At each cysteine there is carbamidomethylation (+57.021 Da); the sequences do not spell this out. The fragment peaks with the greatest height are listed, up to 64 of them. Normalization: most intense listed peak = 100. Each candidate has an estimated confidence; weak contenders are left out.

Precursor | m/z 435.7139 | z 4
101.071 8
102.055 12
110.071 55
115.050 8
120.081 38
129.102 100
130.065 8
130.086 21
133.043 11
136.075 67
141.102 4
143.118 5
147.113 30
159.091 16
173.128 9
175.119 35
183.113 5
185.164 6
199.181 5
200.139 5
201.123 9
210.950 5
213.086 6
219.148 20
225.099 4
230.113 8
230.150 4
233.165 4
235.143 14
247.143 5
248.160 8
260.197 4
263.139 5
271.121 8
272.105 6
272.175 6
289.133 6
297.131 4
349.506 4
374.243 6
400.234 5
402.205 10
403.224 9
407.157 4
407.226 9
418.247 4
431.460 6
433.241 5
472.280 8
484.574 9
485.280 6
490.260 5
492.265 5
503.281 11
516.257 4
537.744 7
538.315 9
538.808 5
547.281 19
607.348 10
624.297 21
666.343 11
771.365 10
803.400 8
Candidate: CKPDHWIHYENLK [confident, 99%]
PTMs: only the fixed ones; Elemental formula: C79H114N22O21S; Calculated mass: 1738.8250 Da; Precursor mass error: +0.9 ppm; Bond coverage: 7 of 12; From protein: Sperm-associated microtubule inner protein 4 (SPMIP4, Q8N865); Organism: Homo sapiens; Precursor neutral mass: 1738.826 Da; Stretches of unproven order: C1-K2, P3-I7
Peaks accounted for:
* 102.055 = imm(E)
* 110.071 = imm(H)
* 129.102 = y1-H2O
* 130.086 = y1-NH3
* 133.043 = a1
* 136.075 = imm(Y)
* 147.113 = y1
* 159.091 = imm(W)
* 260.197 = y2
* 271.121 = b2-H2O
* 272.105 = b2-NH3
* 289.133 = b2
* 374.243 = y3
* 402.205 = y6^2+
* 407.157 = internal-YEN
* 431.460 = p-NH3^4+
* 484.574 = y11^3+
* 503.281 = y4
* 537.744 = b8^2+
* 666.343 = y5
* 803.400 = y6

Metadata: The sample was prepared from Homo sapiens. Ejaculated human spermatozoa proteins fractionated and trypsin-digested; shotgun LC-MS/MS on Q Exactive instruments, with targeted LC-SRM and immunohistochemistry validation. The sample: material: ejaculated spermatozoa. Peptide fragmentation: HCD.